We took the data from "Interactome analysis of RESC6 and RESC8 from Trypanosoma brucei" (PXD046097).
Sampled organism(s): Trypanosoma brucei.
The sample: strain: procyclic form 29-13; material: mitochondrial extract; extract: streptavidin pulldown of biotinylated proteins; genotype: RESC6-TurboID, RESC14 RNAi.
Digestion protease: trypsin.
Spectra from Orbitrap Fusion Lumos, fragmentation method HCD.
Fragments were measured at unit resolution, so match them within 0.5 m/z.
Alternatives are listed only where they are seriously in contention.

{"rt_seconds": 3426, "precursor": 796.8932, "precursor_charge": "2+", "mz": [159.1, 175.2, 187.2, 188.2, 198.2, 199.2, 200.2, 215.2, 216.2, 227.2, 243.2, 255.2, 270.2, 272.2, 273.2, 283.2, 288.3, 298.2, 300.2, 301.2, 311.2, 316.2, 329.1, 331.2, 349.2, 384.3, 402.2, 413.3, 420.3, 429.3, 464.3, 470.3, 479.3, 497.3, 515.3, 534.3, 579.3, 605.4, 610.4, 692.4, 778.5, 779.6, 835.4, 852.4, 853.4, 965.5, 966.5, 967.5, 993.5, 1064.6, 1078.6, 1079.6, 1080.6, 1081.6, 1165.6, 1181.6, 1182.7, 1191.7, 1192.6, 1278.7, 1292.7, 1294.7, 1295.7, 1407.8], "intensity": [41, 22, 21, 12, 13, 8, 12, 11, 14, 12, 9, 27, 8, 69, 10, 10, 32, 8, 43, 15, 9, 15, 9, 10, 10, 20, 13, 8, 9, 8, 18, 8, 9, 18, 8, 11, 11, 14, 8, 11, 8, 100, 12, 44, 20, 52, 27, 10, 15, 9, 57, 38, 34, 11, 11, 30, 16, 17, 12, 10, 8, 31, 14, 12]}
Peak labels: 175.2 [y1]; 464.3 [y3]; 579.3 [y4]; 692.4 [y5]; 852.4 [y6]; 965.5 [y7]; 1078.6 [y8]; 1191.7 [y9]; 1292.7 [y10]; 187.2 [b2]; 301.2 [b3]; 402.2 [b4]; 515.3 [b5]; 283.2 [b3-H2O]; 384.3 [b4-H2O]; 497.3 [b5-H2O]; 610.4 [b6-H2O]; 159.1 [a2]; 853.4 [y6 isotope]; 966.5 [y7 isotope]; 1079.6 [y8 isotope]; 1192.6 [y9 isotope]
Candidate peptides:
1) SVNTLLLC[+57.0215]IDC[+57.0215]ER | 0.99
Modified residues: carbamidomethylation on C8 and carbamidomethylation on C11
Formula: C65H113N19O23S2
Precursor mass error: +1.3 ppm
Cleavages seen: 10 of 12
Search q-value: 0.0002
Organism: Trypanosoma brucei
Measured neutral mass: 1591.772 Da
Order not shown by the fragments: S1-V2, C11-E12